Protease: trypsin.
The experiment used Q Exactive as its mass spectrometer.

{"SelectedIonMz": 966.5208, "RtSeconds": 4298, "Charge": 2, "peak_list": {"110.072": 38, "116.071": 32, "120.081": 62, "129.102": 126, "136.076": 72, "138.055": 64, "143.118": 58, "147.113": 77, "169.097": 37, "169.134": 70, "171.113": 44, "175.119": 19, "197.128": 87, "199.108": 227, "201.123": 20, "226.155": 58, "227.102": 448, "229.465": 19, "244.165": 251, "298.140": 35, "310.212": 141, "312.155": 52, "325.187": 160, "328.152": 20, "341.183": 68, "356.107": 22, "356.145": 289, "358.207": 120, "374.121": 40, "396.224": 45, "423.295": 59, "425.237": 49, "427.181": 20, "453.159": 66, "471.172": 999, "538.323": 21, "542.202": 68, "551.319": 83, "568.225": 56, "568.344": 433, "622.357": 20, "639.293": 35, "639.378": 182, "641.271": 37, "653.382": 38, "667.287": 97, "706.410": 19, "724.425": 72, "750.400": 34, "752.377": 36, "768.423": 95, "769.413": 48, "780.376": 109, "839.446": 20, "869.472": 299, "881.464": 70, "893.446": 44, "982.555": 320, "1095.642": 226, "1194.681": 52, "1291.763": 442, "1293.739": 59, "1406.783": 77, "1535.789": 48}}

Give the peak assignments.
147.113  y1
244.165  y2
358.207  y3
568.344  y5
639.378  y6
768.423  y7
869.472  y8
982.555  y9
1095.642  y10
1291.763  y12
1406.783  y13
881.464  y16++
171.113  b2
641.271  b6
129.102  y1-H2O
226.155  y2-H2O
341.183  y3-NH3
551.319  y5-NH3
622.357  y6-NH3
143.118  a2
169.097  AP internal
169.134  PV-CO internal
197.128  PV internal
199.108  PE-CO internal
227.102  PE internal
298.140  APE internal
310.212  PVL internal
312.155  S(+27.99)PV internal
325.187  PLN internal
356.107  EES(+27.99)-H2O internal
356.145  PEE internal
374.121  EES(+27.99) internal
396.224  APLN internal
423.295  PVLL internal
425.237  S(+27.99)PVL internal
427.181  APEE internal
471.172  PEES(+27.99) internal
568.225  PEES(+27.99)P internal
653.382  PVLLTE internal

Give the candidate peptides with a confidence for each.
VAPEES(+27.99)PVLLTEAPLNPK 0.85

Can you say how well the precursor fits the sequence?
theoretical_mz=966.5199; error=+1.0 ppm.

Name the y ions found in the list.
y1, y2, y3, y5, y6, y7, y8, y9, y10, y12, y13 and y16.

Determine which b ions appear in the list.
b2 and b6.

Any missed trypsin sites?
No missed sites.